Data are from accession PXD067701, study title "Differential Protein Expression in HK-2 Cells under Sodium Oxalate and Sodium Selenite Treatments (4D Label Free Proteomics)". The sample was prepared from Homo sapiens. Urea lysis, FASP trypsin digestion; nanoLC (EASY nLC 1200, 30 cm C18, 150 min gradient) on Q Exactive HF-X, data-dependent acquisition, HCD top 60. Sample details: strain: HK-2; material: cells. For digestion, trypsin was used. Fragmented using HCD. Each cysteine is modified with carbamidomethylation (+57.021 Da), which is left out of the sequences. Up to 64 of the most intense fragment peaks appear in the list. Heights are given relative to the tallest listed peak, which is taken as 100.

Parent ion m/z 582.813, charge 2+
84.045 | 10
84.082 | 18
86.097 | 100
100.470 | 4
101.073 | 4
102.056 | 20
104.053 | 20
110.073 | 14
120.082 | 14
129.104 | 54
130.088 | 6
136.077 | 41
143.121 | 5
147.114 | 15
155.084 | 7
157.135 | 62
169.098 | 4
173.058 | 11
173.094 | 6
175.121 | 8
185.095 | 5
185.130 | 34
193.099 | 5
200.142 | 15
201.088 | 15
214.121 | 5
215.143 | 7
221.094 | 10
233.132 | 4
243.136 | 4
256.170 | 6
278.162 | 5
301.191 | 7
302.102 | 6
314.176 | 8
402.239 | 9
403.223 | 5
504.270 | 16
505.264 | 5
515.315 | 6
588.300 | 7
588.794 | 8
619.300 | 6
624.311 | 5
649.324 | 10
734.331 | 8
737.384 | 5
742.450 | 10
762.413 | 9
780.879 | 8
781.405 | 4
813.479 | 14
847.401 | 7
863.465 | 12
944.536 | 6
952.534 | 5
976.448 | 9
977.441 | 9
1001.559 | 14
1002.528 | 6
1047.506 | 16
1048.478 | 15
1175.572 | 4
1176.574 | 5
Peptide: YGMANLLTGPK
ID confidence: confident, 99%
Chemical formula: C52H85N13O15S | Monoisotopic mass: 1163.6009 Da | Bonds covered: 8 of 10 | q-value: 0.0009 | From protein: Synaptic vesicle membrane protein VAT-1 homolog (VAT1, Q99536) | Location: 285-295 | Species: Homo sapiens | Measured neutral mass: 1163.611 Da | Cleavage: one end was not made by the enzyme | Order taken from the database: N5-L6, G9-P10
Ion assignments:
ion	m/z
imm(K-NH3)	84.082
imm(L/I)	86.097
imm(M)	104.053
y1-H2O	129.104
y1-NH3	130.088
imm(Y)	136.077
y1	147.114
a2	193.099
b2	221.094
y3	301.191
y4	402.239
y5	515.315
y7	742.450
y8	813.479
b8-NH3	847.401
y9	944.536
y10	1001.559